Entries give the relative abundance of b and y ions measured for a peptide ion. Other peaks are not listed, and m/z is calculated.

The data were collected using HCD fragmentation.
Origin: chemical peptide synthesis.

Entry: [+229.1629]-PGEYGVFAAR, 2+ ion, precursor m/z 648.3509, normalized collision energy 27
(175.119,1.000) [y(1)]
(246.156,0.090) [y(2)]
(317.193,0.070) [y(3)]
(384.244,0.110) [b(2)]
(464.262,0.090) [y(4)]
(513.287,0.550) [b(3)]
(620.352,0.160) [y(6)]
(676.350,0.120) [b(4)]
(783.415,0.290) [y(7)]
(832.440,0.430) [b(6)]
(969.479,0.080) [y(9)]
(1050.546,0.190) [b(8)]
(1121.583,0.300) [b(9)]

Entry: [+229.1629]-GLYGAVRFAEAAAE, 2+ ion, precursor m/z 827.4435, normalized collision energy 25
(148.060,0.040) [y(1)]
(219.098,0.070) [y(2)]
(287.192,0.050) [b(1)]
(290.135,0.030) [y(3)]
(361.172,0.030) [y(4)]
(400.276,0.170) [b(2)]
(473.787,0.070) [b(7)++]
(547.321,0.040) [b(8)++]
(563.339,0.110) [b(3)]
(620.361,0.020) [b(4)]
(647.361,0.470) [b(10)++]
(682.880,0.210) [b(11)++]
(691.398,0.040) [b(5)]
(718.398,0.620) [b(12)++]
(753.917,1.000) [b(13)++]
(790.466,0.050) [b(6)]
(864.421,0.030) [y(8)]
(1091.548,0.050) [y(11)]
(1254.611,0.060) [y(12)]

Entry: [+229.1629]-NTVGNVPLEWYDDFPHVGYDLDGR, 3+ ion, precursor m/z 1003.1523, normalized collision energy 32
(175.119,0.070) [y(1)]
(232.140,0.560) [y(2)]
(344.213,0.050) [b(1)]
(347.167,0.060) [y(3)]
(445.261,0.060) [b(2)]
(460.251,0.200) [y(4)]
(516.249,0.220) [y(9)++]
(544.329,0.110) [b(3)]
(564.775,0.420) [y(10)++]
(575.278,0.080) [y(5)]
(601.351,0.060) [b(4)]
(638.309,0.120) [y(11)++]
(695.823,0.080) [y(12)++]
(715.394,0.440) [b(5)]
(738.342,0.060) [y(6)]
(753.336,0.040) [y(13)++]
(795.363,0.610) [y(7)]
(814.462,1.000) [b(6)]
(834.868,0.050) [y(14)++]
(894.432,0.310) [y(8)]
(927.908,0.070) [y(15)++]
(1024.599,0.110) [b(8)]
(1031.490,0.140) [y(9)]
(1057.513,0.120) [b(16)++]
(1097.497,0.120) [y(18)++]
(1107.047,0.030) [b(17)++]
(1128.543,0.470) [y(10)]
(1153.641,0.320) [b(9)]
(1275.612,0.120) [y(11)]
(1388.658,0.050) [b(22)++]
(1390.639,0.060) [y(12)]
(1505.666,0.070) [y(13)]
(1617.811,0.040) [b(12)]
(1668.729,0.040) [y(14)]
(1732.838,0.040) [b(13)]
(1879.906,0.040) [b(14)]